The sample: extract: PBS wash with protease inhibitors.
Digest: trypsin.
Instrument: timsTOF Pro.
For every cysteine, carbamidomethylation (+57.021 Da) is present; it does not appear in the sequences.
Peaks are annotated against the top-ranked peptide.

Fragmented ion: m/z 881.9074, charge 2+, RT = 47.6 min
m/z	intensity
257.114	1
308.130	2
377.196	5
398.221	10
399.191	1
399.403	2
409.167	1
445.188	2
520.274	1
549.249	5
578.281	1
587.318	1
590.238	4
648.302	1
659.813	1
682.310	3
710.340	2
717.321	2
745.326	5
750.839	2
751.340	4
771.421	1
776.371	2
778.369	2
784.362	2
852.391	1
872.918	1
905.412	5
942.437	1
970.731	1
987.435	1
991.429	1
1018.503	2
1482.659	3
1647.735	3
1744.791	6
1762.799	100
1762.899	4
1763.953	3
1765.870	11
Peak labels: 377.196 = y3 +AMR, 549.249 = y5 +GD, 648.302 = y6 +V, 776.371 = y7 +Q, 905.412 = y8 +E, 1018.503 = y9 +L, 578.281 = y10++ +H, 659.813 = y11++ +Y, 710.340 = y12++ +T, 257.114 = b2 +[+27.9949]-ID, 445.188 = b4 +ST, 745.326 = b6 +YH, 987.435 = b8 +LE, 590.238 = b5-H2O, 717.321 = a6, 872.918 = parent-H2O++, 1762.799 = parent
Call: [+27.9949]-IDSTYHLEQVGDAMR
Probability: 0.85
Mods: formylation on the N-terminus | Molecular formula: C74H115N21O27S | Calculated monoisotopic mass: 1761.7992 Da | Matched intensity: 68% | Backbone bonds with an ion: 10 of 14 | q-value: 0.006 | Measured neutral mass: 1761.800 Da | Order taken from the database: I1-D2, G11-D12, A13-R15